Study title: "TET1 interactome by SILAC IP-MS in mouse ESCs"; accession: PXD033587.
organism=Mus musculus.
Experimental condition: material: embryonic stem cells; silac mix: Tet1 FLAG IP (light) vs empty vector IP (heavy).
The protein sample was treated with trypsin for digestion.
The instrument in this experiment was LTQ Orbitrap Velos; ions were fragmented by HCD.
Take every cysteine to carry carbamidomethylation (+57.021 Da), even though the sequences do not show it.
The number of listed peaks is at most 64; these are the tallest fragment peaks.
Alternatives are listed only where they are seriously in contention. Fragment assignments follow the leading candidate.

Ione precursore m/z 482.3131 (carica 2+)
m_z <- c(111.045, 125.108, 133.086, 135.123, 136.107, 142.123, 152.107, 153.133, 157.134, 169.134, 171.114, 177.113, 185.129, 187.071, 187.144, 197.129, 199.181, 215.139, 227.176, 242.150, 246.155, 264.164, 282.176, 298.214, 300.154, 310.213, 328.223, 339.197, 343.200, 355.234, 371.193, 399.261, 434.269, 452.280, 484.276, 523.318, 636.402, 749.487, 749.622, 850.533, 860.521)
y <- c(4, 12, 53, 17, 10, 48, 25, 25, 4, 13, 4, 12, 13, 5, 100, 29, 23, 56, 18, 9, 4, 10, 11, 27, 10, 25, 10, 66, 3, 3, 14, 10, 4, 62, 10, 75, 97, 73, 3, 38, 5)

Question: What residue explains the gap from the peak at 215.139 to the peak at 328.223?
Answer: The difference is 113.084, which corresponds to leucine or isoleucine (L/I), residue mass 113.084.

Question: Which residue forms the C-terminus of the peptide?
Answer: K = lysine.

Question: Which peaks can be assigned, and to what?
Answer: y1+ at 153.13 | y2+ at 282.18 | y3+ at 339.20 | y4+ at 452.28 | y5+ at 523.32 | y6+ at 636.40 | y7+ at 749.49 | y8+ at 850.53 | b2+ at 215.14 | b3+ at 328.22 | y1-H2O+ at 135.12 | y1-NH3+ at 136.11 | y2-H2O+ at 264.16 | y4-H2O+ at 434.27 | b2-H2O+ at 197.13 | b3-H2O+ at 310.21 | a2+ at 187.14 | internal-LA-CO at 157.13 | internal-LG at 171.11 | internal-LA at 185.13 | internal-GE at 187.07 | internal-IL-CO at 199.18 | internal-IL at 227.18 | internal-ALG at 242.15 | internal-ILA at 298.21 | internal-LGE at 300.15 | internal-LALG at 355.23 | internal-ALGE at 371.19 | internal-TILA at 399.26

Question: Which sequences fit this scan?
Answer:
1) LTILALGEK(+6.02) (prob. 99%)

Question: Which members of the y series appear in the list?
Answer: y1, y2, y3, y4, y5, y6, y7 and y8.

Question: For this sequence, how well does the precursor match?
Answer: With a calculated m/z of 482.3127, the error comes to +0.9 ppm.